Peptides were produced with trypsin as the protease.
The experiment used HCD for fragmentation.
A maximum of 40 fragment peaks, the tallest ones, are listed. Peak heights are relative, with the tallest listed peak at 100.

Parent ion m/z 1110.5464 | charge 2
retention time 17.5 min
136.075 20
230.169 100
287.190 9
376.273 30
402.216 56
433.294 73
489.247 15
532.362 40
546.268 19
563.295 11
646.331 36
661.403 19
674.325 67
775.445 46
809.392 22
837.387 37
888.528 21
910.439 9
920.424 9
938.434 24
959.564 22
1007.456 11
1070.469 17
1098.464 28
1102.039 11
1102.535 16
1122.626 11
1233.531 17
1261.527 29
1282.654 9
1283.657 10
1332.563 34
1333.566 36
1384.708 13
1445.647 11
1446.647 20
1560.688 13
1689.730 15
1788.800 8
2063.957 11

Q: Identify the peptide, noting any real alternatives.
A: [+229.1629]-GDSGQYTC[+57.0215]YAINEVGK[+229.1629] (prob. 99%)

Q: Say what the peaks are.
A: y1 at 376.273, y2 at 433.294, y3 at 532.362, y4 at 661.403, y5 at 775.445, y6 at 888.528, y7 at 959.564, y8 at 1122.626, y9 at 1282.654, b1 at 287.190, b2 at 402.216, b3 at 489.247, b4 at 546.268, b5 at 674.325, b6 at 837.387, b7 at 938.434, b8 at 1098.464, b9 at 1261.527, b10 at 1332.563, b11 at 1445.647, b7-H2O at 920.424, a5 at 646.331, a6 at 809.392, a7 at 910.439, a8 at 1070.469, a9 at 1233.531, parent-NH3++ at 1102.039, imm(Y) at 136.075, tag ion at 230.169, parent-NH3++ iso1 at 1102.535, y9 iso1 at 1283.657, b10 iso1 at 1333.566